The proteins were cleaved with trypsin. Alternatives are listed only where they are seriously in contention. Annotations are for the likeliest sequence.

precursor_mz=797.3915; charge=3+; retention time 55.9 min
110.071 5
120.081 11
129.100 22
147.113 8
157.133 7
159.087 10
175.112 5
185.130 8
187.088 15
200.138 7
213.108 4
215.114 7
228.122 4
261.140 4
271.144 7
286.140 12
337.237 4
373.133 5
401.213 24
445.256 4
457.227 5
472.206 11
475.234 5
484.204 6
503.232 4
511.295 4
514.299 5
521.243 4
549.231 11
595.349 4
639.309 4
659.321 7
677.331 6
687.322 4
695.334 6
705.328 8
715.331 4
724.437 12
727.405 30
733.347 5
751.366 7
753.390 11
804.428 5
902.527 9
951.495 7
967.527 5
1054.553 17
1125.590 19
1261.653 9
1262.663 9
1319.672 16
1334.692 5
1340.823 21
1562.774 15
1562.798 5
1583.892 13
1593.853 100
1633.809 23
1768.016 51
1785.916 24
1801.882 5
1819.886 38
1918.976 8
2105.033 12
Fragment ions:
y3	401.21
y4	514.30
y6	724.44
y8	967.53
y9	1054.55
y10	1125.59
y11	1262.66
y12	1319.67
y13^2+	753.39
y14	1562.77
y15	1633.81
y16	1819.89
y17	1918.98
y19	2105.03
b3	286.14
b5	472.21
y16-H2O	1801.88
Imm-H	110.07
Rank 1: ADVDAVWAGWGHASENPLLPER
Chance of being right: 0.99
Also possible: none in contention
PTMs: none | Chemical formula: C107H156N30O33 | Theoretical neutral mass: 2389.1451 Da | Error: +3.2 ppm | Share of listed intensity explained: 33% | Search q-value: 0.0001 | Measured neutral mass: 2389.153 Da